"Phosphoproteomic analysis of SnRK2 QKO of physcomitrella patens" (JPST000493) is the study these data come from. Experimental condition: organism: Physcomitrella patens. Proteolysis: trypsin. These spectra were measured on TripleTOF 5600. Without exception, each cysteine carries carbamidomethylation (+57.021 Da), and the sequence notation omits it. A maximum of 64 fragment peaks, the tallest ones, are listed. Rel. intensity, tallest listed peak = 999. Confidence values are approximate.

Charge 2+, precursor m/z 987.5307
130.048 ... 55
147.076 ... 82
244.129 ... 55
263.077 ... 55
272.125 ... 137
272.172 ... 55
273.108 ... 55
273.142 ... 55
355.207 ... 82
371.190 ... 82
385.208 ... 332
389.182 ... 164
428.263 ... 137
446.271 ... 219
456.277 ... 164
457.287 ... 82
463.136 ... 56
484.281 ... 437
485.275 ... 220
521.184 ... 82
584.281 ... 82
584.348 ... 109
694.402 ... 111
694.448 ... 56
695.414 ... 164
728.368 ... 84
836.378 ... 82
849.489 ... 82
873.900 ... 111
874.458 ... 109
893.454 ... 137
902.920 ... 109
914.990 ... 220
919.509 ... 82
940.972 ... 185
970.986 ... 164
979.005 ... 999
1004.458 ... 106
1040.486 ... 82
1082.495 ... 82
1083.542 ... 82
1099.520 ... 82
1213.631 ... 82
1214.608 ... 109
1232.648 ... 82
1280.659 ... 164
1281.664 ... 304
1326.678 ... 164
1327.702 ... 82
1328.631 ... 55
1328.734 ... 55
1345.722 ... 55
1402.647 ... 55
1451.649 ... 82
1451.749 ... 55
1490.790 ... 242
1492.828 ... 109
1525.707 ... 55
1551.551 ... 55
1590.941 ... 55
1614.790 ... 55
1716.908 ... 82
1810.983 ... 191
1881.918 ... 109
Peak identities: 147.076 y1; 1280.659 y11; 1490.790 y13; 272.125 b3; 385.208 b4; 484.281 b5; 694.402 b7; 919.509 b9; 130.048 y1-NH3; 874.458 y8-H2O; 1810.983 b17-NH3; 244.129 a3; 979.005 precursor-NH3++; 389.182 internal PQY
Proposed sequence: DGVLVPIPQYPLYSATIQ
Conf.: 65%
Competing matches: none